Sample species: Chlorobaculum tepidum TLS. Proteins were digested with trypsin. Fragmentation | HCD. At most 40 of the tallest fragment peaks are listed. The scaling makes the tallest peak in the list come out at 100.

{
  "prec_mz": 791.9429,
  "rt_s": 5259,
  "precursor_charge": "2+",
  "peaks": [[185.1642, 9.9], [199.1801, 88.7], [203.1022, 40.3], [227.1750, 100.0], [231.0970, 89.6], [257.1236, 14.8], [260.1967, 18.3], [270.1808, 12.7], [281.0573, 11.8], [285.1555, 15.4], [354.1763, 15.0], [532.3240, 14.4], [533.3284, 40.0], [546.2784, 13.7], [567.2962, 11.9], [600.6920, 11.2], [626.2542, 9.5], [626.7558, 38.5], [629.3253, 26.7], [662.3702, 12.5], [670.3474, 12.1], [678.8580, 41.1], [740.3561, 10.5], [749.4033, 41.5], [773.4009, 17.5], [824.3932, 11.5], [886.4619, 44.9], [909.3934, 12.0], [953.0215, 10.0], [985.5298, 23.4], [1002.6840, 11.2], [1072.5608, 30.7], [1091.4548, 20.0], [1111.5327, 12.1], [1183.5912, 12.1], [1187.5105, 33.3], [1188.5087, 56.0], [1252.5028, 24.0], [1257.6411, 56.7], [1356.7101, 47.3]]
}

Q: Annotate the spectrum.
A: 199.1801 (a2+); 203.1022 (int(TT)); 227.1750 (b2+); 231.0970 (int(ET)); 260.1967 (y2+); 270.1808 (int(LVG)); 285.1555 (int(VGQ)); 533.3284 (y5+); 567.2962 (b11-H2O++); 629.3253 (y12++); 662.3702 (y6+); 670.3474 (y13-NH3++); 678.8580 (y13++); 749.4033 (y7+); 886.4619 (y8+); 985.5298 (y9+); 1072.5608 (y10+); 1183.5912 (y11-NH3+); 1257.6411 (y12+); 1356.7101 (y13+)

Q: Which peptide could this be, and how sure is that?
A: LLVGQSVHSETTALK
Posterior probability: 99%

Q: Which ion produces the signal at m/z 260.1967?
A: Ion: y2+. m/z: 260.1967. Corresponds to the last 2 residues (LK), charge 1+.

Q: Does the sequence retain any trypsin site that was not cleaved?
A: Zero missed sites.

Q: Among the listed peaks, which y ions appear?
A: y2, y5, y6, y7, y8, y9, y10, y12 and y13.

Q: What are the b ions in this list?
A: b2.